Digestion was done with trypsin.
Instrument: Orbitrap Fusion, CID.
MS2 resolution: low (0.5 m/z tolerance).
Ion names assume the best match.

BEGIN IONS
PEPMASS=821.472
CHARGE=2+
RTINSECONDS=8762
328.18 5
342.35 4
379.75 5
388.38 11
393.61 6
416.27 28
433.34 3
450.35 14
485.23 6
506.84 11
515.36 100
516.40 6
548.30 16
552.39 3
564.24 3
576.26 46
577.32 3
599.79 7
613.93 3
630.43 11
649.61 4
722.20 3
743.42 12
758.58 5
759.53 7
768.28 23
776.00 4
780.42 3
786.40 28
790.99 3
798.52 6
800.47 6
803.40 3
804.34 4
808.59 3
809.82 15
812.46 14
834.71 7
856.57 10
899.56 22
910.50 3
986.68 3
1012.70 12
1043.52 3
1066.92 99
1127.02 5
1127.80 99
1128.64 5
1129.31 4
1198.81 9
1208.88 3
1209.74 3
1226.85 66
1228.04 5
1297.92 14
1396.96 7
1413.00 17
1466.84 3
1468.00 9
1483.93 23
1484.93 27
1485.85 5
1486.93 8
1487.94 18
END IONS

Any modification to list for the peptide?
Reportable modification: yes; a TMT 6/10/11-plex tag on the N-terminus and carbamidomethylation on C2.

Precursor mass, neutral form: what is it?
1640.929 Da, obtained as 2 × (m/z − 1.00728).

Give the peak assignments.
328.18 (y3-NH3), 388.38 (a1), 416.27 (b1), 515.36 (y5), 516.40 (y5 isotope), 548.30 (a2), 576.26 (b2), 577.32 (b2 isotope), 613.93 (y11²⁺), 630.43 (y6), 743.42 (y7), 758.58 (a4), 768.28 (b4-H2O), 786.40 (b4), 812.46 (precursor-H2O²⁺), 856.57 (y8), 899.56 (b5), 1012.70 (b6), 1066.92 (y10), 1127.80 (b7), 1128.64 (b7 isotope), 1198.81 (b8), 1208.88 (y11-H2O), 1226.85 (y11), 1228.04 (y11 isotope), 1297.92 (b9), 1396.96 (b10), 1468.00 (b11)

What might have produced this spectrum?
[TMT6plex]-WC[Carbamidomethyl]PILLDAVVAR
Probability: 99%

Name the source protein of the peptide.
Conditioned medium factor receptor 1 (PAPYR_8008, A0ABQ8UBP1), residues 370 to 381.

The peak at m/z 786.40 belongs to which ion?
m/z 786.40 is b4: the first 4 residues (WCPI), charge 1+.

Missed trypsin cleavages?
There are none.